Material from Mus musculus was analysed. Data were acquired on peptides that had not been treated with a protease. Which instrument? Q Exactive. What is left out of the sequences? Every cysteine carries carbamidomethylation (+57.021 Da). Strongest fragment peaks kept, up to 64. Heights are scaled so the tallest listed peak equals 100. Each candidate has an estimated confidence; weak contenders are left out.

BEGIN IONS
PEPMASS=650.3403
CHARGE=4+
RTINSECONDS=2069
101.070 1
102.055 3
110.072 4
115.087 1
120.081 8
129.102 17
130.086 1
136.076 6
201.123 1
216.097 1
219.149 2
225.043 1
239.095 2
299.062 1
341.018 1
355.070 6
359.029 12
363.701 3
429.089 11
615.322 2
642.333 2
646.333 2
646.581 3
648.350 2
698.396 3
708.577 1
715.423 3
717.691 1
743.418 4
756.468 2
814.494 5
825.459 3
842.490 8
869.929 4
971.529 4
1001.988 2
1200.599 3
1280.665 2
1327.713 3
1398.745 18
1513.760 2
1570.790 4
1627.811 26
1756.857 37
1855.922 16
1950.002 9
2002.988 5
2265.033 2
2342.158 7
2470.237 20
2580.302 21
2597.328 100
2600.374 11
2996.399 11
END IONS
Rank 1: KKTTHFVEGGDAGNREDQINRLI (0.99)
Modifications: none
Precursor error: +0.4 ppm
Backbone bonds with an ion: 11 of 22
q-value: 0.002
Observed mass: 2597.332 Da
Order not shown by the fragments: T3-H5, G13-D17, Q18-I23
Assignments: 101.070 imm(Q), 102.055 imm(E), 110.072 imm(H), 120.081 imm(F), 129.102 b2^2, 363.701 b6-NH3^2, 715.423 a6, 743.418 b6, 756.468 y6, 814.494 a7, 825.459 b7-NH3, 842.490 b7, 869.929 y16-H2O^2, 971.529 b8, 1001.988 y18^2, 1200.599 b11, 1327.713 y11, 1398.745 y12, 1513.760 y13, 1570.790 y14, 1627.811 y15, 1756.857 y16, 1855.922 y17, 2002.988 y18, 2342.158 y21, 2470.237 y22